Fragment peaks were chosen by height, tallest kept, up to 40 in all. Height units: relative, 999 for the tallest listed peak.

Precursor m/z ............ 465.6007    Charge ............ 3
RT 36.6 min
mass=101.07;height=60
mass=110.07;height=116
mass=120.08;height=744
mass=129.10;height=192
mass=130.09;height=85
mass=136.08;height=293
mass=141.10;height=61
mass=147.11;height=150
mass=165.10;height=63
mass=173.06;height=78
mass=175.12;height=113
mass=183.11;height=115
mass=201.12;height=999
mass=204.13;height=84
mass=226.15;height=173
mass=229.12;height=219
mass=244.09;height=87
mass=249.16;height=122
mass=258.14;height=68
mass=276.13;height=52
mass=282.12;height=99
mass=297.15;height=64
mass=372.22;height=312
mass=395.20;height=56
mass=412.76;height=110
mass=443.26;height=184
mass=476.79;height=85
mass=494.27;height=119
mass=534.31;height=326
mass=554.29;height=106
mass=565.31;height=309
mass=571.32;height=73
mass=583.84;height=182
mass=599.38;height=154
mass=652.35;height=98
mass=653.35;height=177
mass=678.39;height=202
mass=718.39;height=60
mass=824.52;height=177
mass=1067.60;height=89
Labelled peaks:
- y1 +K, 147.11
- y5, 599.38
- y7 +PK, 824.52
- y7++, 412.76
- y9++ +GA, 476.79
- y10 +D, 1067.60
- y10++, 534.31
- y11++ +V, 583.84
- b2 +DL, 229.12
- y1-H2O, 129.10
- y1-NH3, 130.09
- y2-H2O, 258.14
- a2, 201.12
- internal DGA, 244.09
Putative IDs:
1) DLVDGAPKPLLEK	firm
Modifications: none; Theoretical neutral mass: 1393.7817 Da; Bonds covered: 6 of 12; Taxon: Mycobacterium tuberculosis
Probable co-eluting peptide: SGHIVAIFQAPAGK (3+), giving y2 204.13, b3 282.12, y4 372.22, b4 395.20, y5 443.26, b5 494.27, b6 565.31, y6 571.32, b7 678.39, y7 718.39

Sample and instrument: The study's record names Homo sapiens and Mycobacterium tuberculosis H37Rv. EBC lyophilised; 35 µg protein in 5% SDS, TCEP/chloroacetamide, S-Trap trypsin digestion; nanoLC C18 50 cm, 60 min gradient, Q Exactive HF-X DDA top12 HCD; Mascot search against human and M. tuberculosis H37Rv. Conditions of this sample: material: exhaled breath condensate; extract: total protein, trypsin digest. For digestion, trypsin was used. Spectrometer: Q Exactive HF-X.